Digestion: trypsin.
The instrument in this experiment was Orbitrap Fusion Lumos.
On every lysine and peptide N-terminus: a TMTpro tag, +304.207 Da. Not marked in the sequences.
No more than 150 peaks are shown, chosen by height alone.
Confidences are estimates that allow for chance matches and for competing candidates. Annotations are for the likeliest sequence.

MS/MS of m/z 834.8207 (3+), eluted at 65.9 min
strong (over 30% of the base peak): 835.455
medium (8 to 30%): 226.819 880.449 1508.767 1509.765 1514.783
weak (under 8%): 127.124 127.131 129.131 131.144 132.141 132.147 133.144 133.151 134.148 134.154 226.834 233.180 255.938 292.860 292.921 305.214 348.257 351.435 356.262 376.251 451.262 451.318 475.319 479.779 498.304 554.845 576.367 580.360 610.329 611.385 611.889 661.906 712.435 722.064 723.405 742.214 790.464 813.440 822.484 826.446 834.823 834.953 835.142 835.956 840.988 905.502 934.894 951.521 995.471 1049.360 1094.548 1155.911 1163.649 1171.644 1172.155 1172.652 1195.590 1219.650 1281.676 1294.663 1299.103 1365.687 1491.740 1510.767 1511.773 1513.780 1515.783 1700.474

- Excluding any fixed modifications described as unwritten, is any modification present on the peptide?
  Yes, it carries deamidation on Q12.

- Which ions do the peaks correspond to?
  127.124 [reporter ion], 127.131 [reporter ion], 129.131 [reporter ion], 131.144 [reporter ion], 132.141 [reporter ion], 132.147 [reporter ion], 133.144 [reporter ion], 133.151 [reporter ion], 134.148 [reporter ion], 134.154 [reporter ion], 305.214 [intact tag], 451.318 [y1+], 498.304 [b3++], 554.845 [b4++], 580.360 [y2+], 611.385 [b5++], 611.889 [b5++ iso1], 661.906 [b6++], 712.435 [b7++], 822.484 [y4+], 840.988 [b9++], 905.502 [b10++], 951.521 [y5+], 1281.676 [y8+]

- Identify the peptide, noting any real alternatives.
  KEELLTTQEELQ[+0.9840]K
Confidence: very strong
Competing matches: none

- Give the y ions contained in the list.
  y1, y2, y4, y5 and y8.

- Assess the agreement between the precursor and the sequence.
  Computed m/z 834.8210, giving -0.3 ppm error.

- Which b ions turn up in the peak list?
  b3, b4, b5, b6, b7, b9 and b10.

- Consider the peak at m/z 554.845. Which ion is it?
  It is b4++ at m/z 554.845: the first 4 residues (KEEL), charge 2+.